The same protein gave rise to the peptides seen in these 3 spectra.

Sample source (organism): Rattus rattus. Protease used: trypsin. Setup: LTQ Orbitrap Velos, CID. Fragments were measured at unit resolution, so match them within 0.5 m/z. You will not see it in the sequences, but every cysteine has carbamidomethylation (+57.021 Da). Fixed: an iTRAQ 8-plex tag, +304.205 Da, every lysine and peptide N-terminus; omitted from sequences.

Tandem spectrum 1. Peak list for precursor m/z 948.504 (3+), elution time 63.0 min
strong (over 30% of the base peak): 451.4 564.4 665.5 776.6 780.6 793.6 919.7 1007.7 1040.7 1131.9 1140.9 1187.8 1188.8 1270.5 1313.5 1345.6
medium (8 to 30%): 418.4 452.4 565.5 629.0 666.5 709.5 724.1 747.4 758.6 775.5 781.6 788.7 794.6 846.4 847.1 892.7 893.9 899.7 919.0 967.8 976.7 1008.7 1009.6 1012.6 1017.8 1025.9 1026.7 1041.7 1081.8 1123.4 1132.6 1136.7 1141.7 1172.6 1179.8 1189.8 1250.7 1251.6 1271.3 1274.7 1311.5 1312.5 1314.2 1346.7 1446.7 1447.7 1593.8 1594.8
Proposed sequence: IYQAFLM[+15.9949]SATFNEDVQTLK
P(correct): 99%
Alternative assignments: -
Peak labels: y1 451.4, y2 564.4, y3 665.5, y4 793.6, y5 892.7, y6 1007.7, y7 1136.7, y8 1250.7, b1 418.4, b3 709.5, b4 780.6, b6 1040.7, b7 1187.8, b8 1274.7, b10 1446.7, b10^2+ 724.1, b11 1593.8, b13^2+ 919.0, b14^2+ 976.7, b17^2+ 1140.9, b14-H2O^2+ 967.8, y4-NH3 or y11-H2O^2+ 776.6, b17-H2O^2+ or y17^2+ 1131.9, y1 13C 452.4, y2 13C 565.5, y3 13C 666.5, b4 13C 781.6, y4 13C 794.6, y6 13C 1008.7, b6 13C 1041.7, y8 13C 1251.6, b10 13C 1447.7, b11 13C 1594.8

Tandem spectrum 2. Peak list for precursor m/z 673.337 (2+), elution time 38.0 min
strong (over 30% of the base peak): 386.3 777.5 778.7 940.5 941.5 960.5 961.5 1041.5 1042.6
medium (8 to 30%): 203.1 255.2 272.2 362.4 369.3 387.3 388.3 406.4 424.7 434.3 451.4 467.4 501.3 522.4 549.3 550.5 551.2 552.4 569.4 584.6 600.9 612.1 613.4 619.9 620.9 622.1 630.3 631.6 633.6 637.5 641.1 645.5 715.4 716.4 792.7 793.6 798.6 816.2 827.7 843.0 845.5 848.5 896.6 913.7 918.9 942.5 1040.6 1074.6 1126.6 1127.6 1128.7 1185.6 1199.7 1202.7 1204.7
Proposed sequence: TYFEDNPR
P(correct): 99%
Alternative assignments: -
Peak labels: y2 272.2, y3 386.3, y4 501.3, y5 630.3, y6 777.5, y7 940.5, b1 406.4, b2 569.4, b3 716.4, b4 845.5, b5 960.5, b6 1074.6, y2-NH3 255.2, y5-NH3 613.4, y3 13C 387.3, y7 13C 941.5, b5 13C 961.5

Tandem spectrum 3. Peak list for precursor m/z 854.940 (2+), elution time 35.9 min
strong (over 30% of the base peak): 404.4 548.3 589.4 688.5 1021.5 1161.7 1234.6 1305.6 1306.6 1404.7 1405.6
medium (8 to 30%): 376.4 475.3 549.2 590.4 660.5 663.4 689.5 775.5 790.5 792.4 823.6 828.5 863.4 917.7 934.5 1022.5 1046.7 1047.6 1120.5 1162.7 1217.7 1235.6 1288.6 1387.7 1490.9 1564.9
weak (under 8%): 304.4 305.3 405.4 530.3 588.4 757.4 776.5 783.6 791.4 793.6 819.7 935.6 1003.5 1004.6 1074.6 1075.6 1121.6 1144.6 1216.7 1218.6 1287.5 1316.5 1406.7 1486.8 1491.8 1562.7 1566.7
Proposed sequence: VANVSAAEDSASQR
P(correct): 99%
Alternative assignments: -
Peak labels: y5 548.3, y6 663.4, y7 792.4, y8 863.4, y9 934.5, y10 1021.5, y11 1120.5, y12 1234.6, y13 1305.6, b1 404.4, b2 475.3, b3 589.4, b4 688.5, b5 775.5, b7 917.7, b8 1046.7, b9 1161.7, b12 1406.7, y5-H2O 530.3, y10-H2O 1003.5, y12-H2O 1216.7, y12-NH3 1217.7, y13-H2O 1287.5, y13-NH3 1288.6, b5-H2O 757.4, b6-H2O 828.5, b9-NH3 1144.6, a1 376.4, a4 660.5, b1 13C 405.4, y5 13C 549.2, b3 13C 590.4, b4 13C 689.5, b5 13C 776.5, y7 13C 793.6, y9 13C 935.6, y10 13C 1022.5, b8 13C 1047.6, y11 13C 1121.6, b9 13C 1162.7, y12-NH3 13C 1218.6, y12 13C 1235.6, y13 13C 1306.6

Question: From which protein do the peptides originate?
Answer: Probable ATP-dependent RNA helicase DDX56 (Ddx56, A0A0G2K0E0, Rattus norvegicus).

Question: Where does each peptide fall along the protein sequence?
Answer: VANVSAAEDSASQR (115-128), IYQAFLMSATFNEDVQTLK (190-208), TYFEDNPR (462-469).

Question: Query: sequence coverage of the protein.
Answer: Of the 546 residues in the protein, the peptides cover 41, or 8%.